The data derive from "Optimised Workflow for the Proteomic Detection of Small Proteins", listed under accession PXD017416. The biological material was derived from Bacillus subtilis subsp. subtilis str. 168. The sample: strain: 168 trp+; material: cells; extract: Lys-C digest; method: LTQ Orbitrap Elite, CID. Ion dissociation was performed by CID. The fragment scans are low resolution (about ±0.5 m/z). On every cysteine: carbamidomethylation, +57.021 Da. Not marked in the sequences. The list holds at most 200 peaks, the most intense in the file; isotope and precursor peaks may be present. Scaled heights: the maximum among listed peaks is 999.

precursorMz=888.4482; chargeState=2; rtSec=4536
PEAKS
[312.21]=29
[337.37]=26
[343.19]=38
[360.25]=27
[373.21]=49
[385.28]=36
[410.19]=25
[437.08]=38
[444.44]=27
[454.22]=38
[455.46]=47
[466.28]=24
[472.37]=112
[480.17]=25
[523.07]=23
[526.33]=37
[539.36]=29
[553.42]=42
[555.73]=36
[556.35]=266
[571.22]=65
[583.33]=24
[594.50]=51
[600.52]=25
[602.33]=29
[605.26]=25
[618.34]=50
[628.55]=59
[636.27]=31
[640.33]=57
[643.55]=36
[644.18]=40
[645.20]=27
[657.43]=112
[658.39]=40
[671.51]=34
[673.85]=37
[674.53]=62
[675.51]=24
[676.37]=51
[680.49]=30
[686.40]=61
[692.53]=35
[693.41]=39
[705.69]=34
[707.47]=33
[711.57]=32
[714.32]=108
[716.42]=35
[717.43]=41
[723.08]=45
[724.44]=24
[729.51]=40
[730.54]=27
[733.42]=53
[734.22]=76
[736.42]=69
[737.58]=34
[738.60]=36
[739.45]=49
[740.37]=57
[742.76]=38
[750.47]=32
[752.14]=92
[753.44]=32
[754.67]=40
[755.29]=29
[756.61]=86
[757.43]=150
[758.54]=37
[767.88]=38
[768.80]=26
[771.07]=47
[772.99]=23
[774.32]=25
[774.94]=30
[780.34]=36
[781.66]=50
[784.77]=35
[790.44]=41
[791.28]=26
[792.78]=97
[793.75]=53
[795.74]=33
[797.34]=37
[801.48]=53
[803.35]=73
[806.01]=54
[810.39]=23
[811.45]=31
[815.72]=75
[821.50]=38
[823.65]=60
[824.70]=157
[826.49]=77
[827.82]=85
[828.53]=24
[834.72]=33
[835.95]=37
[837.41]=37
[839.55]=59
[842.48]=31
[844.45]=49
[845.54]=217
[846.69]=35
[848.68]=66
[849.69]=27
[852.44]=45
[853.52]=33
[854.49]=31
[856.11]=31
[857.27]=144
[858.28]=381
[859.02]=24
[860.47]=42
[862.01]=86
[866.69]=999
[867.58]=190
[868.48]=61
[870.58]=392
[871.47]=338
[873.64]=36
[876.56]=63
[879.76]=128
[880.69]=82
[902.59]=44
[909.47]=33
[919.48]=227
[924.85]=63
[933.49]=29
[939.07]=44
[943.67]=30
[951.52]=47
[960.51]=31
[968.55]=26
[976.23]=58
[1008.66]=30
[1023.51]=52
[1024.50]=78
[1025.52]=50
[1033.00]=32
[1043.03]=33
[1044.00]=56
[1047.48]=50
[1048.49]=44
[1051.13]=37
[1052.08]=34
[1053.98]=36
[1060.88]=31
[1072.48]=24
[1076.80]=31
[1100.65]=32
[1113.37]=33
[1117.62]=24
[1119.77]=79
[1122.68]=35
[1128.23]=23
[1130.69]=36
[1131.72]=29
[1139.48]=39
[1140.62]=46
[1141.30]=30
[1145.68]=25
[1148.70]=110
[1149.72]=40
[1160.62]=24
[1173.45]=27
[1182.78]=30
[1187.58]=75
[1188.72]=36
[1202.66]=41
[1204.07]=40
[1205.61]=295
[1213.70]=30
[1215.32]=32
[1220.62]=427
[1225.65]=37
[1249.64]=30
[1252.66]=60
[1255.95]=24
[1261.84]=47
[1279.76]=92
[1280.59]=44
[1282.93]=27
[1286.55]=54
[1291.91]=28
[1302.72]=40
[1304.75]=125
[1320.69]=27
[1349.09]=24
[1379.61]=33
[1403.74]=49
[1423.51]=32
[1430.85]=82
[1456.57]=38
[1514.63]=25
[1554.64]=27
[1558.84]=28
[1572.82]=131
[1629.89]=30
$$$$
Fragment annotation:
373.21,b4
472.37,b5
553.42,b6-H2O
676.37,y6
729.51,b8
733.42,y7
752.14,y14(2+)
839.55,b9-H2O
879.76,parent-H2O(2+)
919.48,y8
1100.65,b11
1148.70,y10
1149.72,y10 M+1
1205.61,y11
1304.75,y12
1403.74,y13
1572.82,b15
1629.89,b16
Interpretation: SSVVVVGTQWGDEGK[Carbamyl]GK
Assignment confidence: 75%
Runners-up: none of these 25%
Precursor neutral mass: 1774.882 Da